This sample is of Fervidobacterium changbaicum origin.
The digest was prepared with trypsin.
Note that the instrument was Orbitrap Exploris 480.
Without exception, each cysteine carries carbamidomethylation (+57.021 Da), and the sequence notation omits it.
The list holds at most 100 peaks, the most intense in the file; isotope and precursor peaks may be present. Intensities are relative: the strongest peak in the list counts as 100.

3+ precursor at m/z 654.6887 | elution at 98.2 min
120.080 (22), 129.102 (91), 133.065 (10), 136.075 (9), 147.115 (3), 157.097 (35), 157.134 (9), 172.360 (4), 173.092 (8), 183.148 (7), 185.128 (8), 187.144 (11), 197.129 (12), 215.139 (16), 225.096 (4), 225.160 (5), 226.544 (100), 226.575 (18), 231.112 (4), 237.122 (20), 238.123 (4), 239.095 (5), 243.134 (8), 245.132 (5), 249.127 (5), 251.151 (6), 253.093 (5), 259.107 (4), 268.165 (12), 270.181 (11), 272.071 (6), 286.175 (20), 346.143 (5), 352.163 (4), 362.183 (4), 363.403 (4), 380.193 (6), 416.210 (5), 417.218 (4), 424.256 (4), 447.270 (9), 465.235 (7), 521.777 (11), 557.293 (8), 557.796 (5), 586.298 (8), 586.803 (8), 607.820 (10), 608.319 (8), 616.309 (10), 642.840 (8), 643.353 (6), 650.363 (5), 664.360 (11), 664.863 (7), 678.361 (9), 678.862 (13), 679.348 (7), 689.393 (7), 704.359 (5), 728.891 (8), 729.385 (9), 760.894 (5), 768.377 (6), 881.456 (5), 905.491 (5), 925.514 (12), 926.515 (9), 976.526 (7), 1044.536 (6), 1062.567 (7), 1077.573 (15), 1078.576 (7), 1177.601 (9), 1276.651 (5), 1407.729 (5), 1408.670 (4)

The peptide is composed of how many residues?
Its length is 18 residues.

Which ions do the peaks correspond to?
237.122 (y2+ +FA), 616.309 (y5+ +HLE), 729.385 (y6+ +I), 925.514 (y8+ +PV), 1062.567 (y9+ +H), 1177.601 (y10+ +D), 1276.651 (y11+ +V), 1407.729 (y12+ +M), 704.359 (y12++), 760.894 (y13++ +I), 157.097 (b2+ +GV), 270.181 (b3+ +L), 424.256 (b5-H2O+), 129.102 (a2+), 268.165 (internal LTA-H2O), 286.175 (internal LTA), 346.143 (internal MVD), 352.163 (internal VDH), 362.183 (internal HLE-H2O), 380.193 (internal HLE), 417.218 (internal TAIM), 447.270 (internal HPVI), 689.393 (internal PVIHLE), 120.080 (imm. F), 238.123 (y2+ iso1), 926.515 (y8+ iso1)

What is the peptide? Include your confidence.
GVLTAIMVDHPVIHLEFA [99%]